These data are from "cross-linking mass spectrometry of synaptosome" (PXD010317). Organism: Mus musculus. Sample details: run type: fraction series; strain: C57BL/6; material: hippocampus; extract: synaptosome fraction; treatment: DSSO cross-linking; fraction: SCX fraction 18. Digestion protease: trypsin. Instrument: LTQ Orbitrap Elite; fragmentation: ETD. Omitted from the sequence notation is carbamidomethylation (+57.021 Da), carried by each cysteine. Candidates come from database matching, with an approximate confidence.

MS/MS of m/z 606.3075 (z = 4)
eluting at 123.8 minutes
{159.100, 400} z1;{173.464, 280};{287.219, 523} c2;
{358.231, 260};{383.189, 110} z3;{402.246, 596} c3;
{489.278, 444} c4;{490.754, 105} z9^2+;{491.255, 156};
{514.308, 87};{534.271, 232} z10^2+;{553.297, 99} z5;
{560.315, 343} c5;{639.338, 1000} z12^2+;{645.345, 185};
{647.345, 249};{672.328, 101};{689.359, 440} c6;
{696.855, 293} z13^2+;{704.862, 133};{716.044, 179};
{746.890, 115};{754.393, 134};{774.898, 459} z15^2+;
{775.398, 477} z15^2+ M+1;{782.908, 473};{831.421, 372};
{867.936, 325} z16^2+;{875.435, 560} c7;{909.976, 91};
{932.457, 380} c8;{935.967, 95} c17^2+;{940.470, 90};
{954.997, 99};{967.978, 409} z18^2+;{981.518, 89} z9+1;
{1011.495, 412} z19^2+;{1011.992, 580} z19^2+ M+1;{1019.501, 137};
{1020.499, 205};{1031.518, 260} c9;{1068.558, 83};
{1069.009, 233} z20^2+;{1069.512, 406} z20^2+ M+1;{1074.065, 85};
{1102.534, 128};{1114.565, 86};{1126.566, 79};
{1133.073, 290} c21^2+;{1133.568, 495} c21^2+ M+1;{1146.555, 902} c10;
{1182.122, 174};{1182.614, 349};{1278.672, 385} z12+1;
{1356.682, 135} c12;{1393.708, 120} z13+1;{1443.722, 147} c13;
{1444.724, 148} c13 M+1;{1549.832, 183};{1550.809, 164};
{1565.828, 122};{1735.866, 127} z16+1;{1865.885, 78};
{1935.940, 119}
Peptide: RIDSAEWGVDLPSVEAQLGSHR [very strong]
Explained intensity: 71%; Bonds covered: 14 of 21; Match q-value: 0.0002; Species: Mus musculus; Neutral mass: 2421.201 Da; Stretches of unproven order: R1-I2, L11-P12, V14-Q17, L18-G19, S20-H21